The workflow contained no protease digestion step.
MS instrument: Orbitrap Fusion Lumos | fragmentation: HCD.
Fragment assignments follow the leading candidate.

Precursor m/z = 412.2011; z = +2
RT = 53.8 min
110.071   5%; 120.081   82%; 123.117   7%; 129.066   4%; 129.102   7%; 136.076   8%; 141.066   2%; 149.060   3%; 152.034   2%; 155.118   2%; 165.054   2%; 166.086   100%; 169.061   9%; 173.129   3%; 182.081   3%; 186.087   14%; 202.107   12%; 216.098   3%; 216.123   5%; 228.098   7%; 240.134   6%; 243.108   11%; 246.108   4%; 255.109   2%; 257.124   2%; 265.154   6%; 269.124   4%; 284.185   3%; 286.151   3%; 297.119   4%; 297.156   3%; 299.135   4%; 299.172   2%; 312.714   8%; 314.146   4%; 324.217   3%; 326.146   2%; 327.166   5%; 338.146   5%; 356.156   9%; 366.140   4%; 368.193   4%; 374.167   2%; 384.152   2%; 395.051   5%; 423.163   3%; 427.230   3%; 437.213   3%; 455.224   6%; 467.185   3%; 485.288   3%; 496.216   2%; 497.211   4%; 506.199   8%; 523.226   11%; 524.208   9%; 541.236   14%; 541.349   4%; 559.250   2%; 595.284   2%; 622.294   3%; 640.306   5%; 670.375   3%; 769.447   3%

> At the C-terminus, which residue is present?
F (phenylalanine).

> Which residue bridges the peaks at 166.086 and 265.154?
Gap 99.068: valine (V), residue mass 99.068.

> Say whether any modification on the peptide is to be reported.
Negative.

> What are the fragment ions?
166.086 y1 | 265.154 y2 | 186.087 b2 | 243.108 b3 | 314.146 b4 | 559.250 b7 | 169.061 b2-NH3 | 297.119 b4-NH3 | 384.152 b5-NH3 | 541.236 b7-H2O | 640.306 b8-H2O | 286.151 a4 | 129.066 GA internal | 216.098 GAS internal | 228.098 SGT-H2O internal | 246.108 SGT internal | 257.124 QGA internal | 120.081 imm F

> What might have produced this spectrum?
GQGASGTVF (prob. 99%)